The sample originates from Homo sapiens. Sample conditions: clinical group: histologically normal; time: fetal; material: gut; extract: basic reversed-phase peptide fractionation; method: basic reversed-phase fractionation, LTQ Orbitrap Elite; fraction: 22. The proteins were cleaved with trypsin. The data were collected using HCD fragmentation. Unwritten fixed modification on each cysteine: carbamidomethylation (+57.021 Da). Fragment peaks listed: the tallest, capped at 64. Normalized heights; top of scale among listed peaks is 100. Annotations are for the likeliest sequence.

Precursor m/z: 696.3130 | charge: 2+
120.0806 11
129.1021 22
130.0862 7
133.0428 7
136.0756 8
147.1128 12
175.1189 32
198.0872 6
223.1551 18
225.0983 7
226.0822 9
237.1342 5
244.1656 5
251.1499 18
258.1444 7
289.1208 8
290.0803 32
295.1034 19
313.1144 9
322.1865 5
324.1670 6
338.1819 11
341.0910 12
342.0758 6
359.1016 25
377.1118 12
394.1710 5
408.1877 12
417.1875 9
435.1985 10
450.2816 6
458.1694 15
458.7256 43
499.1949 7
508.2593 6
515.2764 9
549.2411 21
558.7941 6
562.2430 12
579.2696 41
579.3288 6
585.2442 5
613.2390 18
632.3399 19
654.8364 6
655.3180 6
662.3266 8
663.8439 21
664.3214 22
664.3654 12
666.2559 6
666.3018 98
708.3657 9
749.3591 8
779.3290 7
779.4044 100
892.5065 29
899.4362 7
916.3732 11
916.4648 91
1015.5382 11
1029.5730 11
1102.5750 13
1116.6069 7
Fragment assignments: 175.1189 y(1) +R, 322.1865 y(2) +F, 579.2696 y(4) +PC, 666.3018 y(5) +S, 458.7256 y(7)(2+) +HL, 508.2593 y(8)(2+) +V, 290.0803 b(2) +[+43.0058]-N[+0.9840]M, 377.1118 b(3) +S, 613.2390 b(5) +VH, 562.2430 y(4)-NH3, 359.1016 b(3)-H2O, 458.1694 b(4)-H2O, 585.2442 a(5), 324.1670 internal SVH, 338.1819 internal HLS, 120.0806 Imm-F, 133.0428 Imm-C(cam)
Sequence: [+43.0058]-N[+0.9840]MSVHLSPCFR (99%)
PTMs: carbamylation on the N-terminus and deamidation on N1
Formula: C58H90N18O18S2
Cleavages seen: 8 of 10
Source protein: Small ribosomal subunit protein uS17 (RPS11, P62280)
Protein's organism: Homo sapiens
Precursor neutral mass: 1390.611 Da
Order not fixed by the main ion series: N1-M2, P8-C9